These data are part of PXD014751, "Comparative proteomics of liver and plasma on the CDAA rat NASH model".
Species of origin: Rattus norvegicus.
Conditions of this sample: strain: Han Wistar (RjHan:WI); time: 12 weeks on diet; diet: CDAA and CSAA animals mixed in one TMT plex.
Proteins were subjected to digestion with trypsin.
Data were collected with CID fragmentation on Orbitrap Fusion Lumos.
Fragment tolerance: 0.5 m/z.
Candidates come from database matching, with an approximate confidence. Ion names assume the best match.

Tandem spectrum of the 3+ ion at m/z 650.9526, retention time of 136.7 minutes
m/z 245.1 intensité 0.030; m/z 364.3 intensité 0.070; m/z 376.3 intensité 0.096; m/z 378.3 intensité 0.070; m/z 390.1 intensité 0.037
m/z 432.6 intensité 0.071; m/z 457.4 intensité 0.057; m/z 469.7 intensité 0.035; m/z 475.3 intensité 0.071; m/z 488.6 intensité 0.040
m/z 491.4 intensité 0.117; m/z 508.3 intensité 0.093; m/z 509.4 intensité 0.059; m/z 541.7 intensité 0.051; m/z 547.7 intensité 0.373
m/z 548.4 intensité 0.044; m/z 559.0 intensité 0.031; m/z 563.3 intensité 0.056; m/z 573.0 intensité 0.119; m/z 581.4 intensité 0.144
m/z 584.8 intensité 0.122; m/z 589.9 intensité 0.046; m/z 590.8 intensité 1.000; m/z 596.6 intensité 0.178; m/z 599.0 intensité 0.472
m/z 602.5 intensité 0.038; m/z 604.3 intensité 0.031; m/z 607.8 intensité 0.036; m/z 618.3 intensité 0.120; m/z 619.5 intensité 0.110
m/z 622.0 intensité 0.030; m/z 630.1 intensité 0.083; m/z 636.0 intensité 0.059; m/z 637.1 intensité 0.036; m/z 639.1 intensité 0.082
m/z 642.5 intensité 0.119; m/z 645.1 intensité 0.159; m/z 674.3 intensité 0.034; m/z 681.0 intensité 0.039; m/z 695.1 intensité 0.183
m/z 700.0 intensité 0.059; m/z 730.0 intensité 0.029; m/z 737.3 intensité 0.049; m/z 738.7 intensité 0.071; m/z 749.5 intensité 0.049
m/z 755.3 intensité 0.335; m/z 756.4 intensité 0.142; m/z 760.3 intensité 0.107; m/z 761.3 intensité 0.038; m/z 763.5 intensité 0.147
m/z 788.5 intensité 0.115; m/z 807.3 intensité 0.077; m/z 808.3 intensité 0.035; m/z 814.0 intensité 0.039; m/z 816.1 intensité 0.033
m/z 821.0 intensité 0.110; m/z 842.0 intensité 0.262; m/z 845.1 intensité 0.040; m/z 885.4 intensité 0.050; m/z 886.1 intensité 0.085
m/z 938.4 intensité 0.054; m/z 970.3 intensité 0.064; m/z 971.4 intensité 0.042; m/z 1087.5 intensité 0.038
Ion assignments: 563.3 y(4), 807.3 y(6), 970.3 y(7), 599.0 y(9)^2, 618.3 b(3), 755.3 b(4), 491.4 b(6)^2, 573.0 b(7)^2, 695.1 b(9)^2, 763.5 b(10)^2, 821.0 b(11)^2, 547.7 b(11)^3, 885.4 b(12)^2, 590.8 b(12)^3, 737.3 b(4)-18, 475.3 a(2), 645.1 parent-18^3, 756.4 b(4)+i, 808.3 y(6)+i, 971.4 y(7)+i
Likeliest peptide: (tmt)-WSDHPEYPFHDEY (prob. 0.99)
PTMs: a TMT 6/10/11-plex tag on the N-terminus | Calculated monoisotopic mass: 1949.8423 Da | Explained intensity: 55% | Cleavages seen: 8 of 12 | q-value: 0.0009 | Taxon: Rattus norvegicus | Observed mass: 1949.836 Da | Order not fixed by the main ion series: W1-D3, P5-E6, P8-F9